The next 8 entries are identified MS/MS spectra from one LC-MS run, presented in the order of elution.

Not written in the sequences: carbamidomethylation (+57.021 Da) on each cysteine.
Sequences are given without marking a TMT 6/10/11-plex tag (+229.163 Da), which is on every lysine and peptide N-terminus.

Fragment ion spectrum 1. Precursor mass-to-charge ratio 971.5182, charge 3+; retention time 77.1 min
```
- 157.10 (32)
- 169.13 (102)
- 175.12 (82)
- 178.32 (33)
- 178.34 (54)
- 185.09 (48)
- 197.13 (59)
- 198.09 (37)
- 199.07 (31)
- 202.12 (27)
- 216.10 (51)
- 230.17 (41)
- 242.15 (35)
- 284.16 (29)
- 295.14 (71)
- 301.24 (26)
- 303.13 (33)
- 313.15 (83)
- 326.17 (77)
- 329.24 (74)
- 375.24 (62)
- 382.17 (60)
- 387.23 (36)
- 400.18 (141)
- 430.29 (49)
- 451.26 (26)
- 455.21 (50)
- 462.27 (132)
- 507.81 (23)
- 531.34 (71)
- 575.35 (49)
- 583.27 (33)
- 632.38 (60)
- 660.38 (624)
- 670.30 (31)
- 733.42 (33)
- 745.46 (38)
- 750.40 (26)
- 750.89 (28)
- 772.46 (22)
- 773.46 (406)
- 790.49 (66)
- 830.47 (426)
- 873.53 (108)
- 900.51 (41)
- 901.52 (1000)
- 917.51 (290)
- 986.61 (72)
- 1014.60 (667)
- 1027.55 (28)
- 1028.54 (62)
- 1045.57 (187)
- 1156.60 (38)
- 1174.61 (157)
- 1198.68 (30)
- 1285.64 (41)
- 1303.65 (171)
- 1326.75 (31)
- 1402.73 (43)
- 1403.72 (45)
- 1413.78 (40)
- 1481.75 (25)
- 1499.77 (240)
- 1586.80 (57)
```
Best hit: VTTEIQLPSQSPVEEQSPASLSSLR, probability 99%
Calculated mass: 2911.5341 Da
Mass error: -0.5 ppm
Marked peaks: 157.10 internal-PS-CO; 169.13 internal-PV-CO; 175.12 y1; 185.09 internal-PS; 197.13 internal-PV; 198.09 internal-SQ-H2O; 216.10 internal-SQ; 230.17 intact tag; 242.15 internal-IQ; 284.16 internal-SPV; 295.14 internal-PSQ-H2O; 301.24 a1; 303.13 internal-SQS; 313.15 internal-PSQ; 326.17 internal-PVE; 329.24 b1; 375.24 y3; 400.18 internal-PSQS; 430.29 b2; 455.21 internal-PVEE; 462.27 y4; 531.34 b3; 575.35 y5; 583.27 internal-PVEEQ; 632.38 a4; 660.38 b4; 670.30 internal-PVEEQS; 733.42 y7; 745.46 a5; 750.40 y14++; 750.89 y14++ isotope; 773.46 b5; 830.47 y8; 873.53 a6; 901.52 b6; 917.51 y9; 986.61 a7; 1014.60 b7; 1027.55 y10-H2O; 1028.54 y10-NH3; 1045.57 y10; 1156.60 y11-H2O; 1174.61 y11; 1285.64 y12-H2O; 1303.65 y12; 1326.75 b10; 1402.73 y13; 1403.72 y13 isotope; 1413.78 b11; 1499.77 y14; 1586.80 y15

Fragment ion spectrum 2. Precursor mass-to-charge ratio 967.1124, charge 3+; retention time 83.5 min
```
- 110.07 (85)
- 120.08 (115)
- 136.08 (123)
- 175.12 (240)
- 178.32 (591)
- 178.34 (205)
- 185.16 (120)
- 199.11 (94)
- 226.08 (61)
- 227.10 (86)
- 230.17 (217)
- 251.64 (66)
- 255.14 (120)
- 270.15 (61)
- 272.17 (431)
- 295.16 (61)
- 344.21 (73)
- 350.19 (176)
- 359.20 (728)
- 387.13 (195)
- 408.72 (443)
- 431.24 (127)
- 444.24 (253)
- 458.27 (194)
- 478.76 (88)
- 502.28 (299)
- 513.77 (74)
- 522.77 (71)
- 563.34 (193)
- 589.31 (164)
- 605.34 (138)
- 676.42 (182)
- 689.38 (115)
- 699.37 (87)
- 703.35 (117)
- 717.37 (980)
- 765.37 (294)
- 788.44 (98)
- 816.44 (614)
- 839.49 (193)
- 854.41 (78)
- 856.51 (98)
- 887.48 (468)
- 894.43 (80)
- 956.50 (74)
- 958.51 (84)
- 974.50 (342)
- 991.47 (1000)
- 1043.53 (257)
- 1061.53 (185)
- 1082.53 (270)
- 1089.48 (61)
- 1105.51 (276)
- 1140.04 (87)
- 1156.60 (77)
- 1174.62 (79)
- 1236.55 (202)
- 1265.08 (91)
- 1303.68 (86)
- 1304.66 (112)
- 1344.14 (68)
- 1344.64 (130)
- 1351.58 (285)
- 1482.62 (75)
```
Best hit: NSASQVASSLENMDMNPECFVSPR, probability 99%
Calculated mass: 2898.3149 Da
Mass error: +0.2 ppm
Marked peaks: 120.08 immonium F; 175.12 y1; 199.11 internal-PE-CO; 227.10 internal-PE; 230.17 intact tag; 255.14 y2-NH3; 272.17 y2; 344.21 b1; 359.20 y3; 387.13 internal-PEC; 431.24 b2; 458.27 y4; 502.28 b3; 589.31 b4; 605.34 y5; 689.38 a5; 717.37 b5; 765.37 y6; 816.44 b6; 887.48 b7; 956.50 b8-H2O; 974.50 b8; 991.47 y8; 1043.53 b9-H2O; 1061.53 b9; 1105.51 y9; 1174.62 b10; 1236.55 y10; 1351.58 y11; 1482.62 y12

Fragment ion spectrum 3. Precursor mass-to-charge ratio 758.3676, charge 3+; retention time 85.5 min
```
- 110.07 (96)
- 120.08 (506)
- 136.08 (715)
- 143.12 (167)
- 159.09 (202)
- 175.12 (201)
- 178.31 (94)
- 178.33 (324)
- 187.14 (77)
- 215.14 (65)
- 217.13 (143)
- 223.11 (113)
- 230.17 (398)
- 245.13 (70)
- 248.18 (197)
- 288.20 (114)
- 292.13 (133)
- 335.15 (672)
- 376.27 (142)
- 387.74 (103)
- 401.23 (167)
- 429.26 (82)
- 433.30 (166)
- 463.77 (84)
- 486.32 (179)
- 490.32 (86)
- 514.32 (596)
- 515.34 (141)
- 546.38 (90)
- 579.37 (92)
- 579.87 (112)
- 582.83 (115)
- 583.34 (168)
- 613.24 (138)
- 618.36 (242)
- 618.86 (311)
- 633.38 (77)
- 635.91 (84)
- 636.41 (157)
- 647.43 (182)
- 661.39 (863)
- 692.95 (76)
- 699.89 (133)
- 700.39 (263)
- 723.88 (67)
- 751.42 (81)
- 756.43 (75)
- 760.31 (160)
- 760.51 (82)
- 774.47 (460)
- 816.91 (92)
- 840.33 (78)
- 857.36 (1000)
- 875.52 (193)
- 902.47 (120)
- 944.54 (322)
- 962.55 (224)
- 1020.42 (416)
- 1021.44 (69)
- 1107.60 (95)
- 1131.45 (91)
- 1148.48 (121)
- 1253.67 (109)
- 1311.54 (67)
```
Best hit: GNIFLTSYQYPFYDCR, probability 99%
Calculated mass: 2272.0826 Da
Mass error: -0.7 ppm
Marked peaks: 120.08 immonium F; 136.08 immonium Y; 175.12 y1; 187.14 internal-LT-CO; 215.14 internal-LT; 217.13 internal-PF-CO; 230.17 intact tag; 245.13 internal-PF; 292.13 internal-YQ; 335.15 y2; 401.23 b2; 486.32 a3; 514.32 b3; 613.24 y4; 661.39 b4; 760.31 y5; 774.47 b5; 840.33 y6-NH3; 857.36 y6; 875.52 b6; 944.54 b7-H2O; 962.55 b7; 1020.42 y7; 1107.60 b8-H2O; 1131.45 y8-NH3; 1148.48 y8; 1253.67 b9; 1311.54 y9

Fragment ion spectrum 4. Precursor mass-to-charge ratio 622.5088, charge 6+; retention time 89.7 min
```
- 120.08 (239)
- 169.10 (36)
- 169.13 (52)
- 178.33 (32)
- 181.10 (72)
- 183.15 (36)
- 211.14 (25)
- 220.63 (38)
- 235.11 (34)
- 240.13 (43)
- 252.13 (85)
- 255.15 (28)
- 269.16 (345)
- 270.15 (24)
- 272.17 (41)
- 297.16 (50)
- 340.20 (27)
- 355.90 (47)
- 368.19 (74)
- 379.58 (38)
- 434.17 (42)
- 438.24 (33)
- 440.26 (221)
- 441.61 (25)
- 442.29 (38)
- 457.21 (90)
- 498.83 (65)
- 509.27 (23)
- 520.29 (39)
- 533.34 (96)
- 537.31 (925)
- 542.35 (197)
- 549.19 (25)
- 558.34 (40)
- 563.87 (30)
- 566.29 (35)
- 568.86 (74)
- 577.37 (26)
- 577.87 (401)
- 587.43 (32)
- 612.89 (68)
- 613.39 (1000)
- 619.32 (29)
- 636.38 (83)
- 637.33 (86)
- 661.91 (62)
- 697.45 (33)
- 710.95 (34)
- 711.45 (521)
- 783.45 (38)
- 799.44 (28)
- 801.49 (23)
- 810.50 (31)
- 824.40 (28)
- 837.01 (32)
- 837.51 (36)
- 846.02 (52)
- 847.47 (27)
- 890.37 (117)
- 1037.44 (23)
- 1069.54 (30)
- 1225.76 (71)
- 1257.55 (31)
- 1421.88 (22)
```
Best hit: KPAAGLSAAPVPTAPAAGAPLMDFGNDFVPPAPR, probability 90%
Calculated mass: 3729.0118 Da
Mass error: -0.7 ppm
Marked peaks: 120.08 immonium F; 169.10 internal-PA; 183.15 internal-PL-CO; 211.14 internal-PL; 220.63 y4++; 240.13 internal-PAA; 252.13 internal-PTA-H2O; 255.15 y2-NH3; 269.16 y5++; 270.15 internal-PTA; 272.17 y2; 297.16 internal-PAAG; 368.19 internal-PAAGA; 434.17 internal-DFGN; 438.24 internal-PTAPA; 440.26 y4; 442.29 b5++; 457.21 internal-PLMD; 498.83 b6++; 509.27 internal-PTAPAA; 520.29 y5-NH3; 533.34 b7-H2O++; 537.31 y5; 542.35 b7++; 568.86 b8-H2O++; 577.87 b8++; 587.43 b1; 613.39 b9++; 636.38 y6; 661.91 b10++; 711.45 b11++; 783.45 y7; 801.49 b13-H2O++; 810.50 b13++; 837.01 b14-H2O++; 837.51 b14-H2O++ isotope; 846.02 b14++; 1069.54 y10; 1225.76 b9; 1421.88 b11

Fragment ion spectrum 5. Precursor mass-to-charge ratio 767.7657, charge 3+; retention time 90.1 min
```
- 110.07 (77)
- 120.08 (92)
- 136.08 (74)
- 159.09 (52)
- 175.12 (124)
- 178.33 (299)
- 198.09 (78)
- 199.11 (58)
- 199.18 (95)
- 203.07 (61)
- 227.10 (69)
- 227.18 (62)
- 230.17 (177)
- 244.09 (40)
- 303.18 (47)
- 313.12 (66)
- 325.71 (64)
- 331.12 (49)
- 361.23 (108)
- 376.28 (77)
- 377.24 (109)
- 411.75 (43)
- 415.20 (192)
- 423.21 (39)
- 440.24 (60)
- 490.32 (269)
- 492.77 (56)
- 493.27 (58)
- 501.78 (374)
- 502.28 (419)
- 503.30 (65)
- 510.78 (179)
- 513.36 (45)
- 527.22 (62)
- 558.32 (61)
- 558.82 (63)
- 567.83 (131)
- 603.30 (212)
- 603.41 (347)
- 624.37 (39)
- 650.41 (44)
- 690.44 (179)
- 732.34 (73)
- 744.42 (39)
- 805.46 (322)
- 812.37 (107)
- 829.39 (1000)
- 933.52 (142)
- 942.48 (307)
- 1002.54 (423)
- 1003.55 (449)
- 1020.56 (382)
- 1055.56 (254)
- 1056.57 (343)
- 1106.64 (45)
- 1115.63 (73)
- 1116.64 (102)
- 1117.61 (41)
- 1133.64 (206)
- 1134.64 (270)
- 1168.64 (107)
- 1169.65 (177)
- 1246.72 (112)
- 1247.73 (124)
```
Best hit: FLLSDQSLLLLPEYHQR, probability 99%
Calculated mass: 2300.2732 Da
Mass error: +0.9 ppm
Marked peaks: 110.07 immonium H; 120.08 immonium F; 136.08 immonium Y; 175.12 y1; 199.11 internal-PE-CO; 199.18 internal-LL-CO; 203.07 internal-SD; 227.10 internal-PE; 227.18 internal-LL; 230.17 intact tag; 244.09 internal-DQ; 303.18 y2; 313.12 internal-SDQ-H2O; 331.12 internal-SDQ; 377.24 b1; 415.20 y6++; 423.21 y3-NH3; 440.24 y3; 490.32 b2; 527.22 internal-PEYH; 603.30 y4; 603.41 b3; 690.44 b4; 732.34 y5; 805.46 b5; 812.37 y6-NH3; 829.39 y6; 933.52 b6; 942.48 y7; 1002.54 b7-H2O; 1003.55 b7-H2O isotope; 1020.56 b7; 1055.56 y8; 1115.63 b8-H2O; 1133.64 b8; 1134.64 b8 isotope; 1168.64 y9; 1246.72 b9; 1247.73 b9 isotope

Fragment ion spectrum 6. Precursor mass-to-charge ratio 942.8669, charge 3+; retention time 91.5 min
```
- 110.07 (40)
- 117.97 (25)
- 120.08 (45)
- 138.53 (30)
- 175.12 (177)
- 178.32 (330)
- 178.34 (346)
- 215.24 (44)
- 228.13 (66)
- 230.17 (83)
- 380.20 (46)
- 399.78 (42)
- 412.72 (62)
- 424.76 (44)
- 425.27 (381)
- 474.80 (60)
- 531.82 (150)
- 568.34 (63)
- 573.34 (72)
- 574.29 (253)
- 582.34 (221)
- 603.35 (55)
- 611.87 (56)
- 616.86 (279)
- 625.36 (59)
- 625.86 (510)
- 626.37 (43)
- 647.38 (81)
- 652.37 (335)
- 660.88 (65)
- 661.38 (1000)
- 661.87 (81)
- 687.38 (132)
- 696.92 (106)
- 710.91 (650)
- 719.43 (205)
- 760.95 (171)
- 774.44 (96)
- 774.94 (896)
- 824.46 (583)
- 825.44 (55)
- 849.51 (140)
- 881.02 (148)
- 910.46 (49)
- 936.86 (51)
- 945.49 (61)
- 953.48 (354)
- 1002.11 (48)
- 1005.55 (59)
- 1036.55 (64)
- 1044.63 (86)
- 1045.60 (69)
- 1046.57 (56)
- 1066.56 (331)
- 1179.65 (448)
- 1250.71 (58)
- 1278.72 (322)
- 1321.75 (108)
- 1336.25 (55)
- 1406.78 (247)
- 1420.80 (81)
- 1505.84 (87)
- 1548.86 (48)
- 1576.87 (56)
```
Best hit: KFDVNTSAVQVLIEHIGNLDR, probability 99%
Calculated mass: 2825.5805 Da
Mass error: -0.6 ppm
Marked peaks: 110.07 immonium H; 120.08 immonium F; 175.12 y1; 228.13 internal-VQ; 230.17 intact tag; 412.72 y7++; 425.27 b3++; 474.80 b4++; 531.82 b5++; 573.34 b6-H2O++; 574.29 y5; 582.34 b6++; 616.86 b7-H2O++; 625.86 b7++; 652.37 b8-H2O++; 661.38 b8++; 687.38 y6; 710.91 b9++; 774.94 b10++; 849.51 b3; 881.02 b12++; 936.86 p-H2O+++; 953.48 y8; 1044.63 b5-H2O; 1045.60 b5-NH3; 1066.56 y9; 1179.65 y10; 1250.71 b7; 1278.72 y11; 1321.75 b8; 1406.78 y12; 1420.80 b9; 1505.84 y13; 1548.86 b10; 1576.87 y14

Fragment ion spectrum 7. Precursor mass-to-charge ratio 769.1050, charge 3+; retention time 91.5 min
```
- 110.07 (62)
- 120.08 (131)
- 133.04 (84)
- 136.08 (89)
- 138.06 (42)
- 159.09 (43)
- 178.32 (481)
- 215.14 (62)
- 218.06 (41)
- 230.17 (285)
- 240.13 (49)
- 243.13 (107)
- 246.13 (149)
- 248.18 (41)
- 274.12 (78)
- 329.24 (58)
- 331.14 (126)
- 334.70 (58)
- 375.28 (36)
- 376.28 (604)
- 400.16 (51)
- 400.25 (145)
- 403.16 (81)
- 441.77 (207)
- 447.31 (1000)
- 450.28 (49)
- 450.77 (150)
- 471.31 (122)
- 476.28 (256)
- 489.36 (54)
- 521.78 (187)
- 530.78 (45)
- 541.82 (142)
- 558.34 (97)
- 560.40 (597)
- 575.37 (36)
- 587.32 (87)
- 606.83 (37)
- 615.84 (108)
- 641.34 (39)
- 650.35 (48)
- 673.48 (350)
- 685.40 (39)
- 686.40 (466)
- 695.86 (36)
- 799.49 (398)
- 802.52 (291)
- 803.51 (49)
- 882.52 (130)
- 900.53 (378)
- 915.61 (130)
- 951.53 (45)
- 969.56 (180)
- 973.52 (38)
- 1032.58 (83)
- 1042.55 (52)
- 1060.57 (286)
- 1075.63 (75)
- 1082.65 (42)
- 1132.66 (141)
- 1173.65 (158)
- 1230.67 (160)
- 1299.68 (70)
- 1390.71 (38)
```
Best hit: VAASQLTCLGCLELIAK, probability 99%
Calculated mass: 2304.2951 Da
Mass error: -0.8 ppm
Marked peaks: 133.04 immonium C(cam); 215.14 internal-LT; 218.06 internal-GC; 230.17 intact tag; 243.13 internal-LE; 246.13 internal-CL-CO; 274.12 internal-CL; 329.24 b1; 331.14 internal-CLG; 376.28 y1; 403.16 internal-CLE; 447.31 y2; 471.31 b3; 558.34 b4; 560.40 y3; 673.48 y4; 686.40 b5; 799.49 b6; 802.52 y5; 882.52 b7-H2O; 900.53 b7; 915.61 y6; 1042.55 b8-H2O; 1060.57 b8; 1075.63 y7; 1132.66 y8; 1173.65 b9; 1230.67 b10; 1390.71 b11

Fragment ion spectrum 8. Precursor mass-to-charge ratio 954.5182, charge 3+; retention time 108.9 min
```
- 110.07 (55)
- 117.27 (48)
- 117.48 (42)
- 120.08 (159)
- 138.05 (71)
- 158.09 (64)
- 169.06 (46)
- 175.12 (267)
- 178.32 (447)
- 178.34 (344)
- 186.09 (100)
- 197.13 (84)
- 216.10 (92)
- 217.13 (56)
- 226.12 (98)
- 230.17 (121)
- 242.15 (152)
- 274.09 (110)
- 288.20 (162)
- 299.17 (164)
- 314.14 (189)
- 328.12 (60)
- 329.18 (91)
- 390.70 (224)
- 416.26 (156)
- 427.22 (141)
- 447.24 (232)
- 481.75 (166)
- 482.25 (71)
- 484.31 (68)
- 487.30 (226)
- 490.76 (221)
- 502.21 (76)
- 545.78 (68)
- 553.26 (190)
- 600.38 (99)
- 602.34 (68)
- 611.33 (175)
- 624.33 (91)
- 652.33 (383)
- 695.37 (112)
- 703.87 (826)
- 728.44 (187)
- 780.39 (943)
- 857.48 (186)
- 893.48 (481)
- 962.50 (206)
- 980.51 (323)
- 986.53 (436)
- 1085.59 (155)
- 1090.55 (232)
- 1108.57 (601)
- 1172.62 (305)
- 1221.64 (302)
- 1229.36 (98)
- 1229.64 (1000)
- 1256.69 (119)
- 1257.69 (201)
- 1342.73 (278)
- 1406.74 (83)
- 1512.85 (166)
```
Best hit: YCVQLSQIQGLIGSVEEQLAQLR, probability 99%
Calculated mass: 2860.5320 Da
Mass error: +0.3 ppm
Marked peaks: 158.09 y1-NH3; 175.12 y1; 186.09 internal-QG; 216.10 internal-SQ; 230.17 intact tag; 242.15 internal-QL; 288.20 y2; 299.17 internal-IQG; 329.18 internal-QLS; 416.26 y3; 487.30 y4; 553.26 b2; 600.38 y5; 624.33 a3; 652.33 b3; 728.44 y6; 780.39 b4; 857.48 y7; 893.48 b5; 962.50 b6-H2O; 980.51 b6; 986.53 y8; 1085.59 y9; 1090.55 b7-H2O; 1108.57 b7; 1172.62 y10; 1221.64 b8; 1229.64 y11; 1342.73 y12; 1406.74 b10; 1512.85 y14

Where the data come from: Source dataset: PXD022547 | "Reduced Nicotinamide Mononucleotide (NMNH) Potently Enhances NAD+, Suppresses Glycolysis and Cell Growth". Sample: Homo sapiens. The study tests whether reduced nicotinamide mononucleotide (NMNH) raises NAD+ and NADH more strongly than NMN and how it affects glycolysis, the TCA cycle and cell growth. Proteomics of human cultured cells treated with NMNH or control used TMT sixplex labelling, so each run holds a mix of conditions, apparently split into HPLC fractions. Experimental condition: material: cultured cells. The peptides come from proteins digested with trypsin. Mass spectrometer Orbitrap Fusion Lumos, fragmentation HCD.